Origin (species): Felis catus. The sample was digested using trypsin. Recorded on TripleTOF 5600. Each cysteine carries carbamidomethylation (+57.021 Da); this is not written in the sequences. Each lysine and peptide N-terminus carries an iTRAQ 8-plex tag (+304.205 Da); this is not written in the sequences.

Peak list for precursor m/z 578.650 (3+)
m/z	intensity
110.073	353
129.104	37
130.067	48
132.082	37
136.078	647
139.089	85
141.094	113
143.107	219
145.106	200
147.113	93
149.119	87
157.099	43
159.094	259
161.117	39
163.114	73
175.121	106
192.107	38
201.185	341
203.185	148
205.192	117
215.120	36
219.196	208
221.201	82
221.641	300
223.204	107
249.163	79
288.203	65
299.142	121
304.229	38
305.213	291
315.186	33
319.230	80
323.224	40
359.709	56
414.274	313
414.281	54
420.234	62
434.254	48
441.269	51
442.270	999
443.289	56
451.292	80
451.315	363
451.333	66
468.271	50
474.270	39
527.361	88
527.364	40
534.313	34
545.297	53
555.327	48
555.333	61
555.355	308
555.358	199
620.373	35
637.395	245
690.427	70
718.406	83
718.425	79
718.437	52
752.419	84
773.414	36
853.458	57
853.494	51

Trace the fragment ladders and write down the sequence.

Precursor m/z 578.650 at 3+ works out to 1732.928 Da neutral mass.

y ladder, read from the C-terminal end, beginning with water plus a proton (19.018):
y1 451.315: +432.297 = K(+304.21)
y2 637.395: +186.080 = W
y3 752.419: +115.024 = D
y4 853.458: +101.039 = T
Interval from the last y ion to the full peptide (MH+): 880.48 = a stretch that the mass alone does not identify

b ions in order from the N-terminus, measured from a proton (1.007):
b1 442.270: +441.263 = H with the terminal +304.21
b2 555.355: +113.085 = L/I
b3 718.425: +163.070 = Y

The complement of y 853.458 lies 163.06 from b 718.425: Y

This spectrum was matched to HLYYTDWK, which has a computed mass of 1732.940 Da. The ladders do not distinguish L from I.

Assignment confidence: high
Fragment assignments: 110.07 imm(H), 136.08 imm(Y), 159.09 imm(W), 221.64 b1++, 305.21 intact tag, 359.71 b3++, 414.27 a1, 442.27 b1, 451.32 y1, 527.36 a2, 555.36 b2, 620.37 y2-NH3, 637.40 y2, 690.43 a3, 718.43 b3, 752.42 y3, 853.46 y4